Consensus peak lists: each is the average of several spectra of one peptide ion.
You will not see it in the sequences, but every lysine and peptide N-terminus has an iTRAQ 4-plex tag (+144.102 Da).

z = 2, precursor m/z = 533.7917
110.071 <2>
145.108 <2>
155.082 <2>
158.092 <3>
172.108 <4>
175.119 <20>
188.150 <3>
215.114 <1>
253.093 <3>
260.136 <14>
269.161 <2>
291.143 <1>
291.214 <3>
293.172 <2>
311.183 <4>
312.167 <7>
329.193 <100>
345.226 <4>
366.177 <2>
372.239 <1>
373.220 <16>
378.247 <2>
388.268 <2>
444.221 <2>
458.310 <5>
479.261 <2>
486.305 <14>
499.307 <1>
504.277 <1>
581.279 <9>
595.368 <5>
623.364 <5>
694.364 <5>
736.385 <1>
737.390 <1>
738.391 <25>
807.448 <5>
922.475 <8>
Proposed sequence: DIIHDPGR
Probability: 0.99
Molecular formula: C43[13C]3H75N14[15N]O14
Calculated monoisotopic mass: 1065.5689 Da
Share of listed intensity explained: 89%
Cleavages seen: 6 of 7
Stretches of unproven order: P6-G7
Labelled peaks: 329.193 y3+; 738.391 b5+; 175.119 y1+; 373.220 b2+; 486.305 b3+; 260.136 b1+; 581.279 y5+; 312.167 y3-NH3+; 694.364 y6+; 458.310 a3+; 595.368 a4+; 807.448 y7+; 623.364 b4+; 345.226 a2+; 311.183 y3-H2O+; 253.093 internal-HD; 158.092 y1-NH3+; 110.071 immonium H; 366.177 internal-IHD; 145.108 intact tag; 479.261 internal-IIHD; 155.082 internal-PG; 444.221 y4+; 215.114 y2-NH3+; 291.143 y5++

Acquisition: Source species: Plasmodium falciparum. The fragmentation method was HCD.